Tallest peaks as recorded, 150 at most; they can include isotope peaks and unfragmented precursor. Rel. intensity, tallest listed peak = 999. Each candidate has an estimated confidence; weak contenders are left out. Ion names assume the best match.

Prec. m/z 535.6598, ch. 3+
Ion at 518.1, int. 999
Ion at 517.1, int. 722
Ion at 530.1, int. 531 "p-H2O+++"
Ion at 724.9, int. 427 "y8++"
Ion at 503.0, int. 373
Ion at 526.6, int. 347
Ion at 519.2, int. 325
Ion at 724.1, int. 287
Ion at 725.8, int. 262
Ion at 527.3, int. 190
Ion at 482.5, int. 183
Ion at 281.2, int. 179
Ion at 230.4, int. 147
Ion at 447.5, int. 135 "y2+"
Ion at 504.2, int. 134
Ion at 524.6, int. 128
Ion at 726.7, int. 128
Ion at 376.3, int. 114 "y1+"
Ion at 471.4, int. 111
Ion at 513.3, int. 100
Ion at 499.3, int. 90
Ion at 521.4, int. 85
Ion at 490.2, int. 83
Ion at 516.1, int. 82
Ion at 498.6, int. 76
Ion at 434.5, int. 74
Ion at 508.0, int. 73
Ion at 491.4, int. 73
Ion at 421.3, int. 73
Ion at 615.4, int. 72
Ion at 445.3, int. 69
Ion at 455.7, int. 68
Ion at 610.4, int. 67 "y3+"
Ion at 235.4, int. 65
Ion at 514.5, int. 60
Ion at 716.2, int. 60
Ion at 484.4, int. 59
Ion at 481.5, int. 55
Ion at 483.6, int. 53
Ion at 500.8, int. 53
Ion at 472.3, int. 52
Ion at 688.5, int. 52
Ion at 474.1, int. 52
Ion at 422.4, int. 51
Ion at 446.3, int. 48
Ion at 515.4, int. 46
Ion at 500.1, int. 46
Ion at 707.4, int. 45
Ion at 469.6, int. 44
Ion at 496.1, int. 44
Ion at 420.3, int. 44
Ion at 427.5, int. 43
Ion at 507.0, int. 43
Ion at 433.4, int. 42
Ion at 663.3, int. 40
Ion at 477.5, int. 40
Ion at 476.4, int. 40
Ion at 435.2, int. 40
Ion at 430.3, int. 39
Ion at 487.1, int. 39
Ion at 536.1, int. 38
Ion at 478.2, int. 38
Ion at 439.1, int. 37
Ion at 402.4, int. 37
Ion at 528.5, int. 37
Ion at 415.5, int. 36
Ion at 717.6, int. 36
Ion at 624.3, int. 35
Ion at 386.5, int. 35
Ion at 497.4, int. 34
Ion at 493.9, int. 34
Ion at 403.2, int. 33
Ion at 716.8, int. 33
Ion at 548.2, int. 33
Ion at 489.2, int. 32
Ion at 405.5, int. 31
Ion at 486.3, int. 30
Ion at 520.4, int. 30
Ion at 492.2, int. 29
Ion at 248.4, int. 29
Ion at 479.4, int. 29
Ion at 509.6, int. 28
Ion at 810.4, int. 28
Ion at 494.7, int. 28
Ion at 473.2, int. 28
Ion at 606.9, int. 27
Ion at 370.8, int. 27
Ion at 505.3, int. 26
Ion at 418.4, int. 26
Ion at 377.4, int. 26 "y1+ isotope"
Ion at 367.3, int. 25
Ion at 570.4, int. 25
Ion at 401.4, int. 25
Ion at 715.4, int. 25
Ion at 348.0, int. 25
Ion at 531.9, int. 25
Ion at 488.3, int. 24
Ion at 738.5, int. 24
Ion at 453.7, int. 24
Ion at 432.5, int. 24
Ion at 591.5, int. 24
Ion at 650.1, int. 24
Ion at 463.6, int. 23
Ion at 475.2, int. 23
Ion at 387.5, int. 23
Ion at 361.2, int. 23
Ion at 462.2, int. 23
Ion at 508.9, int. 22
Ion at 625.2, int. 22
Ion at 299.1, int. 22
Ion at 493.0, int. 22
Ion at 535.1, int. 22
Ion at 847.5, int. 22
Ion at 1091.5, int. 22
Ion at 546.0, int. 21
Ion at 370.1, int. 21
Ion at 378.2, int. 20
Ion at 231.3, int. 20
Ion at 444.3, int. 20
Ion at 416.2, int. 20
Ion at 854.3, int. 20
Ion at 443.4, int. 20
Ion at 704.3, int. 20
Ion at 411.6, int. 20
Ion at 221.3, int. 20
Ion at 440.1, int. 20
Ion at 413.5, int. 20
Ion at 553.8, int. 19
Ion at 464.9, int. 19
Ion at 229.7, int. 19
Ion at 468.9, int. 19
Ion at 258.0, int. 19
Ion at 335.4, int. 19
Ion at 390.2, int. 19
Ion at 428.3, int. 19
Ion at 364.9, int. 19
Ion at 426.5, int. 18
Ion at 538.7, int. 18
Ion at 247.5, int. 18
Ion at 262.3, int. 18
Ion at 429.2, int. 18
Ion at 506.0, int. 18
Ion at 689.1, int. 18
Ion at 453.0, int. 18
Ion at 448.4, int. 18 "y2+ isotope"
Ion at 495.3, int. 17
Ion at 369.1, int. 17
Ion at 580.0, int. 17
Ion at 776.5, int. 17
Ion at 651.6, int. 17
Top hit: RK(tmt)PQQQYAK(tmt)
Posterior probability: 99%
Mods: a TMT 6/10/11-plex tag on K2 and a TMT 6/10/11-plex tag on K9; Calculated monoisotopic mass: 1603.9564 Da; Matched intensity: 13%; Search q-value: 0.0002; Organism: Mus musculus; Precursor neutral mass: 1603.958 Da; Order not fixed by the main ion series: K2-Q6

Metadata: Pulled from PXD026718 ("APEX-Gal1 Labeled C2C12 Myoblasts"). The sample under study is from Mus musculus. Experimental condition: strain: C2C12; material: myoblast cells; treatment: APEX-galectin-1 proximity labeling; extract: streptavidin enrichment of biotinylated proteins. The proteins were cleaved with trypsin. Measured on Orbitrap Fusion (CID). Fragment m/z values are accurate only to about 0.5.